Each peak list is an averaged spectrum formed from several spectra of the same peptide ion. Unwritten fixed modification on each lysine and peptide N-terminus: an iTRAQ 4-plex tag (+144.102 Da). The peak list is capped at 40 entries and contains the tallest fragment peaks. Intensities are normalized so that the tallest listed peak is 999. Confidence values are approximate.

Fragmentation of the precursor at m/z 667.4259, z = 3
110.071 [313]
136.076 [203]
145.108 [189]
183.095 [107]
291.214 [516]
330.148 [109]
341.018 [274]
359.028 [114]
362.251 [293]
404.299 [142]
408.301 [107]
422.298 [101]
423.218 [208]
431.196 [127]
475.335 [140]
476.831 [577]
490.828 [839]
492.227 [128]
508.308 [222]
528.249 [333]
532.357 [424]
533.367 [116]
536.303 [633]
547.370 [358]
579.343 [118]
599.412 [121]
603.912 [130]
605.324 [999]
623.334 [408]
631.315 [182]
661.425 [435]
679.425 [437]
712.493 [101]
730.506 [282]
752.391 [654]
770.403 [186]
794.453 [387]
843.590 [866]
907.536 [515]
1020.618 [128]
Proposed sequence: KVTLIHIIDFGLAK [secure]
Modifications: only the fixed ones
Intensity explained: 54%
Source protein: Casein kinase I (CK1, Q8IHZ9)
Protein's organism: Plasmodium falciparum
Order taken from the database: K1-L4
Matched peaks:
ion	m/z
y1	291.214
y2	362.251
y3	475.335
y4	532.357
y5	679.425
y6	794.453
y7	907.536
y8	1020.618
y9++	579.343
b4	730.506
b5	843.590
b5++	422.298
b6++	490.828
b7++	547.370
b8++	603.912
b9++	661.425
b3-H2O	599.412
b4-H2O	712.493
H immonium	110.071
tag ion	145.108
y4 M+1	533.367

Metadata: Species sampled: Plasmodium falciparum. The spectra were recorded with HCD fragmentation.